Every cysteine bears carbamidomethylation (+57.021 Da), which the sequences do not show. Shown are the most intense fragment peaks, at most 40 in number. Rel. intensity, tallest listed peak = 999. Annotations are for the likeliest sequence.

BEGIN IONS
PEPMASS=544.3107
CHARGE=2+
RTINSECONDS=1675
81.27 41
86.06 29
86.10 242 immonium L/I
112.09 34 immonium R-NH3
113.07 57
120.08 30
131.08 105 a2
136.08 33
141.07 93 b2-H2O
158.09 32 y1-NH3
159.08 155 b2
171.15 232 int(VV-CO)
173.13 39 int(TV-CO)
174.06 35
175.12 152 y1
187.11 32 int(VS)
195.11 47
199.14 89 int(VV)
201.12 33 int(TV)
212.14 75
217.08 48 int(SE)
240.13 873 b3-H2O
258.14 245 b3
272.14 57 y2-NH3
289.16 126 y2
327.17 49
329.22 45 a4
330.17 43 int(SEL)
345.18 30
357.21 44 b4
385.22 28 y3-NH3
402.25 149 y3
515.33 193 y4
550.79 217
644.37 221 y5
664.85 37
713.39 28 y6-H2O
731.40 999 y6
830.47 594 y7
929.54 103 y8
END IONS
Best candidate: GTVVSELLNR, probability 99%
Modified residues: none
Theoretical neutral mass: 1086.6033 Da
Precursor mass error: +3.2 ppm
Intensity explained: 88%
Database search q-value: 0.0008
Residues the ladder does not order: G1-T2

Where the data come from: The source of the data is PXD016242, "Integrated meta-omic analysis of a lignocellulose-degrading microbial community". Recorded for this sample: organism: SEM1b microbial consortium (Ruminiclostridium thermocellum, Coprothermobacter proteolyticus, Methanothermobacter thermautotrophicus and others); material: cells from culture; medium: spruce cellulose medium; time: 13 h. The protein sample was treated with trypsin for digestion. How were the spectra acquired? On Q Exactive, using HCD.